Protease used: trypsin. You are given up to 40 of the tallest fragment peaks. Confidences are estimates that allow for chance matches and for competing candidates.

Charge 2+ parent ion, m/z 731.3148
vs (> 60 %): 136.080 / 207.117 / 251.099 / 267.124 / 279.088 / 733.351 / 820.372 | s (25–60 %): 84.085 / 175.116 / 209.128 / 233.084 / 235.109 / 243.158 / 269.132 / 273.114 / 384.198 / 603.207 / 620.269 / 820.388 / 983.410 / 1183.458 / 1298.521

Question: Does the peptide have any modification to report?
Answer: Modifications to report: none.

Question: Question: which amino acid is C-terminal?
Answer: R (arginine).

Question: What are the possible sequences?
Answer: YDEAYSLNSEDR (99%)

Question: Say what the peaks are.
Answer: 136.080 a1, 175.116 y1, 251.099 a2, 273.114 y2-17, 279.088 b2, 603.207 y5-17, 620.269 y5, 733.351 y6, 820.372 y7, 983.410 y8, 1183.458 y10, 1298.521 y11